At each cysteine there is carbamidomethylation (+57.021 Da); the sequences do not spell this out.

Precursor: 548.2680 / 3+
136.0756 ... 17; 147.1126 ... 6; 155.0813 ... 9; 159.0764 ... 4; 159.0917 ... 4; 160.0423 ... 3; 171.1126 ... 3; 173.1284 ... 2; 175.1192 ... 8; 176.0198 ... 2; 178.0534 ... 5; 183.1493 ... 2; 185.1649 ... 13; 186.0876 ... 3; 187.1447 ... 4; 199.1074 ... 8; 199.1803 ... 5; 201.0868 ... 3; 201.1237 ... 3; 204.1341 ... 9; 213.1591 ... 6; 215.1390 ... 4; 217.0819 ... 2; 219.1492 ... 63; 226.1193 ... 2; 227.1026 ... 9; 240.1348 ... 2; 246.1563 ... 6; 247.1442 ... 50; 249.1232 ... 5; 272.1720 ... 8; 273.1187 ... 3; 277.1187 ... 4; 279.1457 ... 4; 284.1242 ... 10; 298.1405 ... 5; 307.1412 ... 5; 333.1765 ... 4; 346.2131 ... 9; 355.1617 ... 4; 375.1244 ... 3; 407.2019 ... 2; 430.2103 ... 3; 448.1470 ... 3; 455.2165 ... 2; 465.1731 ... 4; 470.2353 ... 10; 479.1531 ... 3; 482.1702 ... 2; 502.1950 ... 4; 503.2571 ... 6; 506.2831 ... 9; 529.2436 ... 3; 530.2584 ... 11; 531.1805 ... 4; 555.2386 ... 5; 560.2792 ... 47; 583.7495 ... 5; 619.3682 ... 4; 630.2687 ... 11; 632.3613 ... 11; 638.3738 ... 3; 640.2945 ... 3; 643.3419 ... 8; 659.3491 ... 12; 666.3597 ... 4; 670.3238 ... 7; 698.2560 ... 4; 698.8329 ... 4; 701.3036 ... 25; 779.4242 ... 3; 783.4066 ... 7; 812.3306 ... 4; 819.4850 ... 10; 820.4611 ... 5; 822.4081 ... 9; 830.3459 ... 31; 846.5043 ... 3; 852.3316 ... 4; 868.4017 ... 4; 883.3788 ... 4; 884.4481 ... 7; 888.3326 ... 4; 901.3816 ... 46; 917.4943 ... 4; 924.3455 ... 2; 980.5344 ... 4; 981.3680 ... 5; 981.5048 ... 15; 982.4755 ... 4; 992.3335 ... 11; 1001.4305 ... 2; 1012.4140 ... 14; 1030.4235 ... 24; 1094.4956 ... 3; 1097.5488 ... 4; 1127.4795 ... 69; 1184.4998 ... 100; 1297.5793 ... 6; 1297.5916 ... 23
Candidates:
1. VFVLGPEAEACHEGK [0.99]
Mods: only the fixed ones; Chemical formula: C72H111N19O23S; Calculated monoisotopic mass: 1641.7821 Da; Error: +0.0 ppm; Intensity explained: 59%; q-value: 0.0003; Source protein: Splicing factor, arginine/serine-rich 19 (Scaf1, Q5U4C3)
Peak assignments:
* 147.1126 = y1
* 155.0813 = internal GP
* 171.1126 = internal LG
* 185.1649 = internal VL-CO
* 199.1074 = internal PE-CO
* 201.0868 = internal EA
* 204.1341 = y2
* 213.1591 = internal VL
* 219.1492 = a2
* 227.1026 = internal PE
* 247.1442 = b2
* 284.1242 = internal GPE
* 298.1405 = internal PEA
* 333.1765 = y3
* 346.2131 = b3
* 355.1617 = internal GPEA
* 470.2353 = y4
* 555.2386 = y10-H2O++
* 583.7495 = y11-H2O++
* 630.2687 = y5
* 640.2945 = y12-H2O++
* 698.8329 = y13++
* 701.3036 = y6
* 812.3306 = y7-H2O
* 830.3459 = y7
* 883.3788 = y8-H2O
* 901.3816 = y8
* 1012.4140 = y9-H2O
* 1030.4235 = y9
* 1127.4795 = y10
* 1184.4998 = y11
* 1297.5793 = y12

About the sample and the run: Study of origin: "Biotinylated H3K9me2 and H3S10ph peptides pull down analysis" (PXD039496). Sample: Mus musculus. Sample details: strain: EGFP-SSC cell line; material: spermatogonial stem cell lysate; treatment: H3S10ph peptide bait; time: 48 h differentiation co-culture; extract: biotin-streptavidin peptide pull-down, on-bead digest. The protein sample was treated with trypsin for digestion. Instrument: Orbitrap Fusion Lumos. The software merged each recognised isotope cluster into one peak at charge 1.